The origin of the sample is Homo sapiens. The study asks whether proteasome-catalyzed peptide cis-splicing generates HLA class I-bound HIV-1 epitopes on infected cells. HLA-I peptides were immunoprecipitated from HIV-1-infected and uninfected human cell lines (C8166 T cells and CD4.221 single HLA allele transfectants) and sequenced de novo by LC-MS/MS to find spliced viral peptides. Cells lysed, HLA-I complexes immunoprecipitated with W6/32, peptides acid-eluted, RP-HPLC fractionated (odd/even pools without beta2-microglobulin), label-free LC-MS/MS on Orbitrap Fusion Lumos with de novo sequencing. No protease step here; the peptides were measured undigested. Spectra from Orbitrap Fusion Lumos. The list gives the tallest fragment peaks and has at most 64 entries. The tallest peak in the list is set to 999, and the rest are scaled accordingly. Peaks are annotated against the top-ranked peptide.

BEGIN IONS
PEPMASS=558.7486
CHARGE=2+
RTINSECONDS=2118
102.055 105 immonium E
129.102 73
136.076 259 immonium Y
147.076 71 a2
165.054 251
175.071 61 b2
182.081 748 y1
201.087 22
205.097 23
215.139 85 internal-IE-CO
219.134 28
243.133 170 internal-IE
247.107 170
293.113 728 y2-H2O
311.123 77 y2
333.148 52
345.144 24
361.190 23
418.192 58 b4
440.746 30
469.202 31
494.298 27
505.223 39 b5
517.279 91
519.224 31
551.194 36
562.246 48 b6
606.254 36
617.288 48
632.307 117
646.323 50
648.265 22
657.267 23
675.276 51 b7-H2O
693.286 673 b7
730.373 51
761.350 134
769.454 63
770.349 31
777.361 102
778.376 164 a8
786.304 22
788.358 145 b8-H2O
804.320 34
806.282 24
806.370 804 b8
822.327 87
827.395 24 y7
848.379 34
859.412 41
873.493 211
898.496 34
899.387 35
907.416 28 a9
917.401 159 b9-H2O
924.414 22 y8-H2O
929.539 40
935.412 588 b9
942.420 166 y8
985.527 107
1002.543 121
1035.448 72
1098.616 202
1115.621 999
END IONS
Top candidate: SSDKSGMIEY (very strong, 99%)
PTMs: none | Calculated mass: 1115.4805 Da | Mass error: +1.9 ppm | Cleavages seen: 8 of 9 | Taxon: Homo sapiens | Observed mass: 1115.483 Da